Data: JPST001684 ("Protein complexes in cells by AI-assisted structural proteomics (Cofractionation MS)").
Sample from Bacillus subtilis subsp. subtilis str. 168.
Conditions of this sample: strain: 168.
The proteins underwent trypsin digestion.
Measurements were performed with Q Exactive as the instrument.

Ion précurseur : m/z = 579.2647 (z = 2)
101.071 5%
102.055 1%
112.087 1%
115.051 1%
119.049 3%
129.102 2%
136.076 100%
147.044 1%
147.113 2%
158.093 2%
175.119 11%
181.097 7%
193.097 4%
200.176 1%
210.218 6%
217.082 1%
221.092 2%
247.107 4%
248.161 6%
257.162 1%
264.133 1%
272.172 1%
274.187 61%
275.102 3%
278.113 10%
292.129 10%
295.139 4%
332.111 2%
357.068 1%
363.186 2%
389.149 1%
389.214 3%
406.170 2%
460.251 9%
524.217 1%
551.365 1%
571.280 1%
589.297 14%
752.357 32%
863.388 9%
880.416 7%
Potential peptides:
1. GGYQYEADVR (prob. 0.99)
Modified residues: none
Molecular formula: C50H72N14O18
Explained intensity: 86%
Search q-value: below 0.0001
Neutral mass: 1156.515 Da
Ions assigned:
101.071 5% Q immonium
102.055 1% E immonium
112.087 1% R-NH3 immonium
115.051 1% b2
119.049 3% unassigned
129.102 2% unassigned
136.076 100% Y immonium
147.044 1% unassigned
147.113 2% unassigned
158.093 2% y1-NH3
175.119 11% y1
181.097 7% unassigned
193.097 4% int GY-CO
200.176 1% unassigned
210.218 6% unassigned
217.082 1% unassigned
221.092 2% int GY
247.107 4% unassigned
248.161 6% unassigned
257.162 1% y2-NH3
264.133 1% int YQ-CO
272.172 1% unassigned
274.187 61% y2
275.102 3% unassigned
278.113 10% b3
292.129 10% int YQ
295.139 4% unassigned
332.111 2% unassigned
357.068 1% unassigned
363.186 2% unassigned
389.149 1% b4-NH3
389.214 3% y3
406.170 2% b4
460.251 9% y4
524.217 1% unassigned
551.365 1% unassigned
571.280 1% y5-H2O
589.297 14% y5
752.357 32% y6
863.388 9% y7-NH3
880.416 7% y7